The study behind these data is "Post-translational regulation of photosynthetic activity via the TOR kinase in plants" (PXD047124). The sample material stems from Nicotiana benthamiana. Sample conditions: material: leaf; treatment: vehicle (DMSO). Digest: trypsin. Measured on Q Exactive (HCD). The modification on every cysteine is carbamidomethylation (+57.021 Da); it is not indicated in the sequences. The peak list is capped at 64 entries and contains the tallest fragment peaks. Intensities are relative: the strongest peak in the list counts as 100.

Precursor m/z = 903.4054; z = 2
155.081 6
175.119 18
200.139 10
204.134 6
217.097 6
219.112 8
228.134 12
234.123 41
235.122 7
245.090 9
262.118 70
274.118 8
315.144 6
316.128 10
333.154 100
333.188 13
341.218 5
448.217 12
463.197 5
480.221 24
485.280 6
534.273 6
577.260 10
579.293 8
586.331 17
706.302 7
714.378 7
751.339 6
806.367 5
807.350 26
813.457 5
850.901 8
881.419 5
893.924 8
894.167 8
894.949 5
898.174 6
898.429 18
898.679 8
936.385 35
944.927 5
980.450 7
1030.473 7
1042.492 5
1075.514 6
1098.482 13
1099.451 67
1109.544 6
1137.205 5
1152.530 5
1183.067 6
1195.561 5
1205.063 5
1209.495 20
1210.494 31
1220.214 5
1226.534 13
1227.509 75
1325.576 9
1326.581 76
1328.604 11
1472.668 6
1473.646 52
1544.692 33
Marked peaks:
175.119: y1
333.188: y3
448.217: y4
577.260: y5
706.302: y6
807.350: y7
936.385: y8
1099.451: y9
1227.509: y10
1326.581: y11
1544.692: y13
262.118: b2
333.154: b3
480.221: b4
579.293: b5
1209.495: y10-H2O
1210.494: y10-NH3
245.090: b2-NH3
315.144: b3-H2O
316.128: b3-NH3
463.197: b4-NH3
234.123: a2
200.139: internal-VQ-CO
219.112: internal-FA
228.134: internal-VQ
Assignment: NFAFVQYETQ(deam)EDASR
Certainty: very high
Modifications: deamidation on Q10
Chemical formula: C79H112N20O29
Calculated monoisotopic mass: 1804.7904 Da
Precursor error: +3.2 ppm
Share of listed intensity explained: 69%
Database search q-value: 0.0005
Observed mass: 1804.796 Da
Residues whose order the peaks leave open: N1-F2, A13-S14